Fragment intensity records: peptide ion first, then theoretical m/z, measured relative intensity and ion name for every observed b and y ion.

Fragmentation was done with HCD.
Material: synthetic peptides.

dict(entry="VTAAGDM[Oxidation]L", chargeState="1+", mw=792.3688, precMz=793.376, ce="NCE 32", peak_list=[(201.123,170,"b2"),(272.160,210,"b3"),(279.137,999,"y2"),(343.198,160,"b4"),(394.164,340,"y3"),(451.186,350,"y4"),(515.246,310,"b6"),(522.223,589,"y5"),(593.260,360,"y6"),(662.281,90,"b7")])

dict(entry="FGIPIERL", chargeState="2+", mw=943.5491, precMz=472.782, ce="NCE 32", peak_list=[(132.102,20,"y1"),(205.097,120,"b2"),(288.203,30,"y2"),(314.195,290,"y5 2+"),(318.181,10,"b3"),(370.737,20,"y6 2+"),(417.246,90,"y3"),(530.330,130,"y4"),(627.382,999,"y5"),(740.466,30,"y6"),(797.488,70,"y7")])

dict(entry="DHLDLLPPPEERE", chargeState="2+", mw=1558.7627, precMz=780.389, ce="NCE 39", peak_list=[(148.060,10,"y1"),(253.093,999,"b2"),(304.162,120,"y2"),(366.177,300,"b3"),(378.680,10,"y6 2+"),(433.204,130,"y3"),(481.204,649,"b4"),(594.288,200,"b5"),(659.299,80,"y5"),(707.372,60,"b6"),(756.352,160,"y6"),(853.405,799,"y7"),(966.489,110,"y8"),(1079.573,90,"y9"),(1194.600,80,"y10"),(1307.684,40,"y11")])

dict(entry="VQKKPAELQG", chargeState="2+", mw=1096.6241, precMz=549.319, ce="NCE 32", peak_list=[(204.098,549,"y2"),(228.134,949,"b2"),(447.774,180,"b8 2+"),(484.324,140,"b4"),(499.785,210,"y9 2+"),(511.803,370,"b9 2+"),(614.314,410,"y6"),(742.409,230,"y7"),(781.457,370,"b7"),(870.504,999,"y8"),(894.541,579,"b8")])